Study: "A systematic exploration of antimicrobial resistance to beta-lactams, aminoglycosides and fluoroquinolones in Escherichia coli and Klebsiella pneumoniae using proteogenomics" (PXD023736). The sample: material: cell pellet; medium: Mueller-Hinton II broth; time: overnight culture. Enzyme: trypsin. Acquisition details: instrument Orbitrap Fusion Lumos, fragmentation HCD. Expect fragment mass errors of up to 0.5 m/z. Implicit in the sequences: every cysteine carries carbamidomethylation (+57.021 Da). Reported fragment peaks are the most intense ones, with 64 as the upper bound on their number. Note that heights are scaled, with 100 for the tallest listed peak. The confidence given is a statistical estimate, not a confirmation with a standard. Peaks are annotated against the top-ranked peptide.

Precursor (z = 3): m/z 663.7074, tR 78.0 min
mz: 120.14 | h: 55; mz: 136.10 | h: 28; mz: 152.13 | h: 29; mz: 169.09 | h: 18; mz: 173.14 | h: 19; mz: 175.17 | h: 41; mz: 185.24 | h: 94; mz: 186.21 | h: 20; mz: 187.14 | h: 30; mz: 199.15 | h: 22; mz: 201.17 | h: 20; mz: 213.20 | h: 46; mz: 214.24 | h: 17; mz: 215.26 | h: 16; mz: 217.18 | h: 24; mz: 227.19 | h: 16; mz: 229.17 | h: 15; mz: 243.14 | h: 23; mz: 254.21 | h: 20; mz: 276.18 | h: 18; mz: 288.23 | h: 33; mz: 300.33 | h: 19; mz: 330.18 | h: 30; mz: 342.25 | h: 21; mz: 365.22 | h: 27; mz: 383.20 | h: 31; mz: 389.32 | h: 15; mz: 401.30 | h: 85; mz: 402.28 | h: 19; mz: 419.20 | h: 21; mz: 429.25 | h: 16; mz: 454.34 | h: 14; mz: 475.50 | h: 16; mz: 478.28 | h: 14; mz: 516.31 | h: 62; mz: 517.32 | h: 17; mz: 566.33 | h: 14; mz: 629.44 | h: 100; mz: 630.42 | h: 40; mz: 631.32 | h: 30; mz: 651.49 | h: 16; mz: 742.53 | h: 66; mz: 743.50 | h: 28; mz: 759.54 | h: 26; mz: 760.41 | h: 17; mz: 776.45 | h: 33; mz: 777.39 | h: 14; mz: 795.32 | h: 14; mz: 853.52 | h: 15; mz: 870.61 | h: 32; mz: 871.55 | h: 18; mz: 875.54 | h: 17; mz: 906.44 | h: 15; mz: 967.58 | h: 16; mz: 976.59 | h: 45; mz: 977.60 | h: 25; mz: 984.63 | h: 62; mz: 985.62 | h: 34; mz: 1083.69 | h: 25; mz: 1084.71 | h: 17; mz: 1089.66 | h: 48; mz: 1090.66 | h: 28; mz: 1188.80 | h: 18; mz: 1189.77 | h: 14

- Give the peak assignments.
  152.13 (y2++ +RK), 776.45 (y6+), 875.54 (y7+ +V), 976.59 (y8+ +T), 1089.66 (y9+ +L), 1188.80 (y10+ +V), 651.49 (y11++ +L), 795.32 (y14++ +ATD), 187.14 (b2+ +EG), 300.33 (b3+ +I), 401.30 (b4+ +T), 169.09 (b2-H2O+), 383.20 (b4-H2O+), 454.34 (b5-H2O+), 759.54 (y13++ or y6-NH3+), 402.28 (b4+ 13C), 777.39 (y6+ 13C), 977.60 (y8+ 13C), 1090.66 (y9+ 13C), 1189.77 (y10+ 13C)

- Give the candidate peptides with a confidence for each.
  EGITATDLVLTVTQMLRK - 0.99